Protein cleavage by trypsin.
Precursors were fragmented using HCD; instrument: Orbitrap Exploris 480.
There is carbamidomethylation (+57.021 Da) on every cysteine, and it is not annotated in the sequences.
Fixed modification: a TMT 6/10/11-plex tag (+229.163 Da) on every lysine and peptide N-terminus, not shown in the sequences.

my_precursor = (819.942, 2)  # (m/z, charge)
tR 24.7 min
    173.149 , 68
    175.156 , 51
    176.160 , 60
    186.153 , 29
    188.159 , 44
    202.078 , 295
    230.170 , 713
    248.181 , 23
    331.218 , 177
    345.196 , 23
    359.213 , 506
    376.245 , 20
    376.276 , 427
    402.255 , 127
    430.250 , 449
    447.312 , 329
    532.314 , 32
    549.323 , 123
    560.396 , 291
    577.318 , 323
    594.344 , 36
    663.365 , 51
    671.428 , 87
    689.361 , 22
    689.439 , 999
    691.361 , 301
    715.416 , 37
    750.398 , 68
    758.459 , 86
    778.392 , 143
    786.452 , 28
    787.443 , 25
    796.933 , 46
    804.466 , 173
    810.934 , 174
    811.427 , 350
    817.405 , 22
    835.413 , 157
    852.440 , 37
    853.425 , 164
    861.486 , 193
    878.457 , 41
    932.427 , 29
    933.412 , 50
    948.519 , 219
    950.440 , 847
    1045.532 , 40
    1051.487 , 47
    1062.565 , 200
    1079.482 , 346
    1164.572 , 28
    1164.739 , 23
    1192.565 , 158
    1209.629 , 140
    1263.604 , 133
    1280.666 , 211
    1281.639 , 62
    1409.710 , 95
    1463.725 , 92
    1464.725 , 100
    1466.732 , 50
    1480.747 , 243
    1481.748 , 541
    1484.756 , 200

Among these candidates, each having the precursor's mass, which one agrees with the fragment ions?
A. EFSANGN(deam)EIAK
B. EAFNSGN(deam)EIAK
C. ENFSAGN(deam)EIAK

B: EAFNSGN(deam)EIAK.

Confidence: 99%
Peak annotations:
376.276 → y1 +K
447.312 → y2 +A
560.396 → y3 +I
689.439 → y4 +E
804.466 → y5 +N(deam)
861.486 → y6 +G
948.519 → y7 +S
1062.565 → y8 +N
1209.629 → y9 +F
1280.666 → y10 +A
359.213 → b1 +E
430.250 → b2 +A
577.318 → b3 +F
691.361 → b4 +N
778.392 → b5 +S
835.413 → b6 +G
950.440 → b7 +N(deam)
1079.482 → b8 +E
1192.565 → b9 +I
1263.604 → b10 +A
671.428 → y4-18
786.452 → y5-18
787.443 → y5-17
1045.532 → y8-17
817.405 → b6-18
932.427 → b7-18
933.412 → b7-17
331.218 → a1
402.255 → a2
549.323 → a3
663.365 → a4
750.398 → a5
1051.487 → a8
1164.572 → a9
810.934 → p-18^2+
811.427 → p-17^2+
230.170 → whole tag